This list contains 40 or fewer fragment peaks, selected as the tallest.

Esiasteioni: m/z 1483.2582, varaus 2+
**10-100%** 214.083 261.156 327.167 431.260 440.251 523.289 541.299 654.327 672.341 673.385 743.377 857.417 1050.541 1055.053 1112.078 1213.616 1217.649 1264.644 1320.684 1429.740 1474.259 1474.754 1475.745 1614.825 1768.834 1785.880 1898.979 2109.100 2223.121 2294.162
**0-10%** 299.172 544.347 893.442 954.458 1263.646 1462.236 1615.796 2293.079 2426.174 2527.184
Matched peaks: {"261.156": "y2", "431.260": "y4", "544.347": "y5", "673.385": "y6", "1217.649": "y11", "1429.740": "y13", "1614.825": "y16", "1785.880": "y18", "893.442": "y18++", "1898.979": "y19", "2109.100": "y21", "1055.053": "y21++", "2223.121": "y22", "1112.078": "y22++", "2294.162": "y23", "1263.646": "y25++", "214.083": "b2", "327.167": "b3", "440.251": "b4", "541.299": "b5", "672.341": "b6", "743.377": "b7", "857.417": "b8", "1768.834": "y18-NH3", "523.289": "b5-H2O", "654.327": "b6-H2O", "1050.541": "b10-NH3", "299.172": "a3", "1474.259": "p-H2O++", "1474.754": "p-NH3++"}
Ranked matches: {"(+27.99)-GQILTMANPIIGNGGAPDTTARDELGLNK": "90%"}
PTMs: formylation on the N-terminus | Formula: C125H209N37O44S | Monoisotopic mass: 2964.4975 Da | Explained intensity: 88% | Backbone bonds with an ion: 16 of 28 | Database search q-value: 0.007 | Precursor neutral mass: 2964.502 Da | Residues whose order the peaks leave open: G1-Q2, P9-I10, G12-N13, G14-A16, P17-D18, T19-D23, G26-L27, N28-K29

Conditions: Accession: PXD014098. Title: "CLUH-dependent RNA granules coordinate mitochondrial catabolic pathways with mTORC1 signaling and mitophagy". Organism(s): Mus musculus. Conditions of this sample: material: primary hepatocytes; genotype: liver-specific Cluh knockout. The protein sample was treated with trypsin for digestion. Acquired on Q Exactive with HCD.